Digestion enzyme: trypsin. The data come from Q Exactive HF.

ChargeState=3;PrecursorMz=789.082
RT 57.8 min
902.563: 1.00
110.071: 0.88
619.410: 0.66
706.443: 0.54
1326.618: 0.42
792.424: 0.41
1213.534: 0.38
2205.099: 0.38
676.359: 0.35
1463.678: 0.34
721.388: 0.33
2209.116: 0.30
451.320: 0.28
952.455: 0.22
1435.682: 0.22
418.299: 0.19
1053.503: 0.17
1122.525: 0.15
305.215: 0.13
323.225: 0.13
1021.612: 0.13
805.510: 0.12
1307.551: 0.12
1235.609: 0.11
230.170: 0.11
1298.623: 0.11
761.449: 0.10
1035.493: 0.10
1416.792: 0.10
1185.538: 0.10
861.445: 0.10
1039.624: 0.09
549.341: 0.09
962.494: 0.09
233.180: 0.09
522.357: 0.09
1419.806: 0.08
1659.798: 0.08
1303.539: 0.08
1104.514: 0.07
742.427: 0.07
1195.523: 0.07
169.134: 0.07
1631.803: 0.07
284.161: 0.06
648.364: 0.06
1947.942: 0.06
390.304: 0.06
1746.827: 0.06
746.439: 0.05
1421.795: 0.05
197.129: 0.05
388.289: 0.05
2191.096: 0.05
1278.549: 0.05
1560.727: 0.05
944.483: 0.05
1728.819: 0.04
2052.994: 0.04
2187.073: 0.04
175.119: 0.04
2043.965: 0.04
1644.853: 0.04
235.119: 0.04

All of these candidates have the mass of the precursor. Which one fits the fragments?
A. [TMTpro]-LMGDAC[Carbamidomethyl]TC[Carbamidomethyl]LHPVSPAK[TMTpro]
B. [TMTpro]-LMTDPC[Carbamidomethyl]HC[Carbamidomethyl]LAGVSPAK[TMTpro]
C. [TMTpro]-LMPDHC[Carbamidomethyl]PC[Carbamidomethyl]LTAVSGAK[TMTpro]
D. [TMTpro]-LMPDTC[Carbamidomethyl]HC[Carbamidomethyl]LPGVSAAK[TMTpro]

Pick A, [TMTpro]-LMGDAC[Carbamidomethyl]TC[Carbamidomethyl]LHPVSPAK[TMTpro].

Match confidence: 0.99
Peaks accounted for: 902.563: y6, 110.071: imm H, 619.410: y3, 706.443: y4, 1326.618: b9, 792.424: b5, 1213.534: b8, 1463.678: b10, 721.388: b4, 451.320: y1, 952.455: b6, 1435.682: a10, 418.299: b1, 1053.503: b7, 305.215: intact tag, 1021.612: y7-H2O, 805.510: y5, 1298.623: a9, 1035.493: b7-H2O, 1185.538: a8, 1039.624: y7, 549.341: b2, 522.357: y2, 1659.798: b12, 1195.523: b8-H2O, 169.134: internal PV-CO, 1631.803: a12, 284.161: internal PVS, 648.364: y9-NH3++, 1947.942: y15, 390.304: a1, 1746.827: b13, 197.129: internal PV, 1560.727: b11, 1728.819: b13-H2O, 1644.853: y12, 235.119: internal HP